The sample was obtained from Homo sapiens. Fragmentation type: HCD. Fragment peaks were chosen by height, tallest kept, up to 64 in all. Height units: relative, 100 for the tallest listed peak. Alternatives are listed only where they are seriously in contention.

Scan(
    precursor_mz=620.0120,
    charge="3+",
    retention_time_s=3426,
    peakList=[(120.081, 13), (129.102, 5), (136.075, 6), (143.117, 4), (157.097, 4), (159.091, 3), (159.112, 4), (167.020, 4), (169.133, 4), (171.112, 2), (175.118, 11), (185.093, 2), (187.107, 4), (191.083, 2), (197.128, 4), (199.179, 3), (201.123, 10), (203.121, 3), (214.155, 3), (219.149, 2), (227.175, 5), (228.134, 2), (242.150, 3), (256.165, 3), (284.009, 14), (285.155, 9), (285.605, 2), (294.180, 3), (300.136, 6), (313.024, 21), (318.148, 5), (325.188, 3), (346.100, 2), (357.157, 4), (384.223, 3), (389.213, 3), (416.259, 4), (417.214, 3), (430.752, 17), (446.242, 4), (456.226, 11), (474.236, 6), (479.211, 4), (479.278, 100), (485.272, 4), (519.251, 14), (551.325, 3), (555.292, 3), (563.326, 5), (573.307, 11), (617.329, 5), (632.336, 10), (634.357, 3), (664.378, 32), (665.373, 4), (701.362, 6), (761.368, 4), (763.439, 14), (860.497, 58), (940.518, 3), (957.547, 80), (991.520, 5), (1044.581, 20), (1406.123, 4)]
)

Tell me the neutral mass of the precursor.
Neutral mass = 3 × (m/z − 1.00728) = 1857.014 Da.

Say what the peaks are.
m/z 479.278: y8(2+)
m/z 957.547: y8
m/z 860.497: y7
m/z 664.378: y5
m/z 1044.581: y9
m/z 430.752: y7(2+)
m/z 763.439: y6
m/z 120.081: imm F
m/z 573.307: b6
m/z 175.118: y1
m/z 456.226: b5-18
m/z 201.123: int(LS)
m/z 285.155: int(GVQ)
m/z 300.136: b3-18
m/z 474.236: b5
m/z 701.362: b7
m/z 129.102: int(VG-28)
m/z 318.148: b3
m/z 563.326: y4
m/z 169.133: int(PV-28)
m/z 197.128: int(PV)
m/z 157.097: int(VG)
m/z 446.242: a5
m/z 187.107: b2
m/z 159.112: a2
m/z 416.259: y3
m/z 940.518: y8-17
m/z 242.150: int(QL)
m/z 294.180: int(PPV)
m/z 417.214: b4
m/z 634.357: y11-18(2+)
m/z 384.223: int(VGVQ)
m/z 256.165: int(VGV)
m/z 214.155: int(QL-28)
m/z 555.292: b6-18
m/z 185.093: int(SP)
m/z 228.134: int(VQ)

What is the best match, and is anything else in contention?
VSMVGVQLSPPVTFQLR
ID confidence: near certain

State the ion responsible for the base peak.
The identity of the m/z 479.278 peak is y8(2+): the last 8 residues (PPVTFQLR), charge 2+.

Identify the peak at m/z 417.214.
m/z 417.214 represents b4, namely the first 4 residues (VSMV), charge 1+.

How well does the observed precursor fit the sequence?
theoretical_mz=620.0134; error=-2.2 ppm.